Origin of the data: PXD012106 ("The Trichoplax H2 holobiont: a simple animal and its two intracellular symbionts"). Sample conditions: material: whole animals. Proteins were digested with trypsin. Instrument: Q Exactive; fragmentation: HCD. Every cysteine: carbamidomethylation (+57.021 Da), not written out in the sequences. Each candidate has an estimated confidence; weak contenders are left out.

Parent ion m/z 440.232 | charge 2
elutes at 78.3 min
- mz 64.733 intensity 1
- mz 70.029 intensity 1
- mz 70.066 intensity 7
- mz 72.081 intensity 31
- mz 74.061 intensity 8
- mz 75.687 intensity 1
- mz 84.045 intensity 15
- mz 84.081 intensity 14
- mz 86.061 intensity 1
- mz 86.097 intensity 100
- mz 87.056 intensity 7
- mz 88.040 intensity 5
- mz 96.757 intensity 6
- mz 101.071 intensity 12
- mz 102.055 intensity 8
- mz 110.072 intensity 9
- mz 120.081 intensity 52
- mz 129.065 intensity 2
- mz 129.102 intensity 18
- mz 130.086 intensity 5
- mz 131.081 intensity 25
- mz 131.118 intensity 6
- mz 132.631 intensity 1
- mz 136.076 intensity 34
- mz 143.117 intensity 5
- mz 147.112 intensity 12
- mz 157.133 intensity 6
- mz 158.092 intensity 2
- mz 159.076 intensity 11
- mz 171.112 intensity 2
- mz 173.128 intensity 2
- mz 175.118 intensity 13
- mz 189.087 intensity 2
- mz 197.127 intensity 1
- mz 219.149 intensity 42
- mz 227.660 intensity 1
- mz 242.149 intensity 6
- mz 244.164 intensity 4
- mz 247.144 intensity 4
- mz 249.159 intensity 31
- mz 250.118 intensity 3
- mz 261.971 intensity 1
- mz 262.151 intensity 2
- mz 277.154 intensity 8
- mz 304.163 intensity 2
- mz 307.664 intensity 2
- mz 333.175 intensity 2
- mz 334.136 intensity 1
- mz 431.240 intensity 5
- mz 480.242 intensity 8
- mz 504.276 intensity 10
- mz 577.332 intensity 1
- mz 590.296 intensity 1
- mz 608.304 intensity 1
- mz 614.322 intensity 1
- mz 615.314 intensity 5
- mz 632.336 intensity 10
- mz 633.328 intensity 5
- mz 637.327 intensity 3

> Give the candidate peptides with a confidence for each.
SAIQFGEK
How sure: confident

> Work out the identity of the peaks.
147.112 -> y1, 333.175 -> y3, 480.242 -> y4, 608.304 -> y5, 159.076 -> b2, 129.102 -> y1-H2O, 130.086 -> y1-NH3, 590.296 -> y5-H2O, 131.081 -> a2, 244.164 -> a3, 334.136 -> internal-FGE, 84.045 -> Imm-E-H2O, 84.081 -> Imm-K-NH3, 86.097 -> Imm-L/I, 101.071 -> Imm-Q, 102.055 -> Imm-E, 120.081 -> Imm-F

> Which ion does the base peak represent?
That peak, m/z 86.097, is Imm-L/I: the immonium ion of leucine or isoleucine.

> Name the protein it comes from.
Uncharacterized protein (TRIADDRAFT_52755, B3RK88, Trichoplax adhaerens), residues 191 to 198.

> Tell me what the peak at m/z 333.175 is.
The peak at m/z 333.175 belongs to y3, i.e. the last 3 residues (GEK), charge 1+.